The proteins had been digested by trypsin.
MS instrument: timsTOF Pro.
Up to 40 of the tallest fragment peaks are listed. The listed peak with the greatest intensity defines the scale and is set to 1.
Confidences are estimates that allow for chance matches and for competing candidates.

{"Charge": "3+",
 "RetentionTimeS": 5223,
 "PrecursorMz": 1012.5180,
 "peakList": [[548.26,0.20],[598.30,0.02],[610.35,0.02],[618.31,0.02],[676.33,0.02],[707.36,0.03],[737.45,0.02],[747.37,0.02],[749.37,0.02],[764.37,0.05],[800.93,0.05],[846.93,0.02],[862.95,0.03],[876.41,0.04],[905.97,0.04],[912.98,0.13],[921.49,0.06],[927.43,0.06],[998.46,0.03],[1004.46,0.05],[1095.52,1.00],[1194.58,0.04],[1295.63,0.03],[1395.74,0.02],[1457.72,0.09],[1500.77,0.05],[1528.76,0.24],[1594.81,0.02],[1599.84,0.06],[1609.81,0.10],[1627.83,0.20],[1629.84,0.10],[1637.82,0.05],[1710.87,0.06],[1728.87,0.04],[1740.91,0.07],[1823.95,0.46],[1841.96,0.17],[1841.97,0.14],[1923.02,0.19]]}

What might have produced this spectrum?
TLAQDFAEQPIKDAVITVPAYFNQAER
Match probability: 99%
Could also be: none in contention

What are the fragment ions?
1095.52 y(9), 1823.95 b(17)-H2O, 1528.76 b(14), 1627.83 b(15), 548.26 y(9)++, 1923.02 b(18)-H2O, 1841.97 b(17), 912.98 b(17)-NH3++, 1609.81 b(15)-H2O, 1457.72 b(13), 1740.91 b(16), 927.43 y(7), 1599.84 a(15), 921.49 b(17)++, 1500.77 a(14), 1004.46 b(9), 764.37 y(6), 876.41 b(8), 1194.58 y(10), 998.46 y(8), 1295.63 y(11), 676.33 b(6), 747.37 b(7)

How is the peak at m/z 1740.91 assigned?
Peak m/z 1740.91 -> b(16): the first 16 residues (TLAQDFAEQPIKDAVI), charge 1+.